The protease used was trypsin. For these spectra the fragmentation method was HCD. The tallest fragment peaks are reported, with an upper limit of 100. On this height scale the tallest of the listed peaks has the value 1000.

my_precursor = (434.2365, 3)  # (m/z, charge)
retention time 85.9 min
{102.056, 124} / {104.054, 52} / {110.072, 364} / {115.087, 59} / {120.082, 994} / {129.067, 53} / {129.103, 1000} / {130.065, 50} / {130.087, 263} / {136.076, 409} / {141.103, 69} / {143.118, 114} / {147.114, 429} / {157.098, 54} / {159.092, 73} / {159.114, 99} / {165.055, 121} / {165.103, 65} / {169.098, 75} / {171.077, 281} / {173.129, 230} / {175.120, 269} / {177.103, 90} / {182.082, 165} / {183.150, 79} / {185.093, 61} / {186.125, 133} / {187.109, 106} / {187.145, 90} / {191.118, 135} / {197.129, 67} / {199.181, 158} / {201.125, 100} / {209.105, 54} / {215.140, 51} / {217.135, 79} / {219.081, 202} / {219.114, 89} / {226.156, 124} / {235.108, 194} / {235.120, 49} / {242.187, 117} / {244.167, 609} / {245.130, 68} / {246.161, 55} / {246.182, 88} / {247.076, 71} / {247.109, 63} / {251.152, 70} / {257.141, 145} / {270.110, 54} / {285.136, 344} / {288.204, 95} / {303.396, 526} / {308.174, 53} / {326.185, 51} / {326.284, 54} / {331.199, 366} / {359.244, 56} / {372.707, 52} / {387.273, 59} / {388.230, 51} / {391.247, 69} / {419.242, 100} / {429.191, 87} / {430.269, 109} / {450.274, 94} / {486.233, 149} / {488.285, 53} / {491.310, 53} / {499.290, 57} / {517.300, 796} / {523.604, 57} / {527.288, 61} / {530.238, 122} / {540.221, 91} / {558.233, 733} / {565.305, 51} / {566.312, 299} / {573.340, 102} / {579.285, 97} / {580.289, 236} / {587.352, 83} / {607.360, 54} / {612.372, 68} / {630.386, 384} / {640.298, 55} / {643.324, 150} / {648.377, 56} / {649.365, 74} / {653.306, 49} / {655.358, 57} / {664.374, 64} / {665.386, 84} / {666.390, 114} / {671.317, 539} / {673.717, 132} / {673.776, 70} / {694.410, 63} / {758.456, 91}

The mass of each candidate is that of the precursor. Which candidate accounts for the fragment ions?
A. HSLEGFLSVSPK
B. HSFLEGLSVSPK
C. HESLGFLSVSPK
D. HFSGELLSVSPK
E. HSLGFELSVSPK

Option D.

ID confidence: confident, 99%
Marked peaks: {"immonium E": 102.056, "immonium H": 110.072, "immonium F": 120.082, "y1-H2O": 129.103, "y1-NH3": 130.087, "y1": 147.114, "y3-H2O²⁺": 157.098, "int(SV-CO)": 159.114, "int(SV-H2O)": 169.098, "int(LS-CO)": 173.129, "int(SP)": 185.093, "int(SV)": 187.109, "int(LS)": 201.125, "y2-H2O": 226.156, "int(FS)": 235.108, "y2": 244.167, "a2": 257.141, "b2": 285.136, "y3": 331.199, "b4": 429.191, "y4": 430.269, "y5-H2O": 499.290, "y5": 517.300, "a5": 530.238, "b5-H2O": 540.221, "b5": 558.233, "y6-H2O": 612.372, "y6": 630.386, "a6": 643.324, "b6-H2O": 653.306, "b6": 671.317}